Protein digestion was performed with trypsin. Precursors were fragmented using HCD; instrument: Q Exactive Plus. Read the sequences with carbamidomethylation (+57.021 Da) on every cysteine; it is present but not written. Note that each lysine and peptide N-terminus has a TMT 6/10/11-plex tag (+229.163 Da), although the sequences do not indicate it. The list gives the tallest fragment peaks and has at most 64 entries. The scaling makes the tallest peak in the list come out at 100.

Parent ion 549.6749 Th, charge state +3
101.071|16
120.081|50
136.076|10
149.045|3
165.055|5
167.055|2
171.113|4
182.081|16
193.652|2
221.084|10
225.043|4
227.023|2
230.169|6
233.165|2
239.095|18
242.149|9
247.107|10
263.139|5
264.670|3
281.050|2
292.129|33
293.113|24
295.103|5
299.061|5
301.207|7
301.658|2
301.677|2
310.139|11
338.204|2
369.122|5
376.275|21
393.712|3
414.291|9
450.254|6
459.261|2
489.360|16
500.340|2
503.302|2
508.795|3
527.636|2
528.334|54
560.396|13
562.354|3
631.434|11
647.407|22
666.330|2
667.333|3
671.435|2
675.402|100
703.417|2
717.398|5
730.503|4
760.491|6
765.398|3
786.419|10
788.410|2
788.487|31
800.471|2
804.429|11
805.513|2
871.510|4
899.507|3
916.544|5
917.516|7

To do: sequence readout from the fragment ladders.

At charge 3+, a precursor m/z of 549.6749 gives a neutral mass of 1646.003 Da.

y ladder as read from the C-terminus, with water plus a proton (19.018) as the base:
y1 376.275: +357.257 = K(+229.16)
y2 489.360: +113.085 = L/I
y3 560.396: +71.036 = A
y4 631.434: +71.038 = A
y5 730.503: +99.069 = V
MH+ - last y ion: 916.51 = a gap (residues unknown)

Stepping through the b ions from the N-terminus, beginning from a proton (1.007):
b1 301.207: +300.200 = A with the terminal +229.16
b3 503.302: +202.095 = a gap (could be A + M, or T + T, in either order)
b5 717.398: +214.096 = a gap (could be D + V, in either order)
b6 804.429: +87.031 = S
b7 917.516: +113.087 = L/I

These singly charged ions give only part of the sequence: A(202.095 Da)(214.096 Da)SLVAALK. L stands for leucine or isoleucine, which have the same mass.

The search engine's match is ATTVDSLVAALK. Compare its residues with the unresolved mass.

The gap of 202.095 is TT, calculated 202.095.
The gap of 214.096 is VD, calculated 214.095.
Total: 1646.002 Da calculated, 1646.003 Da from the precursor.

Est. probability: 99%
Peak labels: y1 376.275, y2 489.360, y3 560.396, y4 631.434, b6 804.429, b6-H2O 786.419, b1 301.207, b7 917.516, whole tag 230.169, b5 717.398, y5 730.503, b7-H2O 899.507, b3 503.302